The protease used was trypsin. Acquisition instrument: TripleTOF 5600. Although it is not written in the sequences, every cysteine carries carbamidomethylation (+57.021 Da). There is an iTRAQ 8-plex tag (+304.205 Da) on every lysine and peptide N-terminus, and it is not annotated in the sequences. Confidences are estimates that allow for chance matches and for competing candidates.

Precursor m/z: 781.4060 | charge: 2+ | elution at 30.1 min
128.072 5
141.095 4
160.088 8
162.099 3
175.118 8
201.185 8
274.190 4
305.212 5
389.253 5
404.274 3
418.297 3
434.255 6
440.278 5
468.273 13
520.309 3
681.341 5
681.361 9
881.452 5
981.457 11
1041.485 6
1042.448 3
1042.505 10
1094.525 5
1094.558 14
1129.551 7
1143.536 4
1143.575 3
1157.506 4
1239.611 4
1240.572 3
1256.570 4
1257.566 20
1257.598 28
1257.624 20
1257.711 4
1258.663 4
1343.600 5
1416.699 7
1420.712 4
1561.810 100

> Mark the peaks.
  175.118 y1 +R
  389.253 y3 +TL
  681.361 y5 +YE
  981.457 y8 +GQD
  1094.558 y9 +L
  468.273 b1 +Y
  881.452 b5
  1257.598 b8-17
  440.278 a1
  1561.810 p
  305.212 tag ion

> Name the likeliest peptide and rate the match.
YLGQDYETLR
Posterior probability: 99%
Also possible: none in contention

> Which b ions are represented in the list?
b1 and b5.

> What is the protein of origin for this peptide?
Calpain-1 catalytic subunit (Capn1, O35350), residues 37 to 46.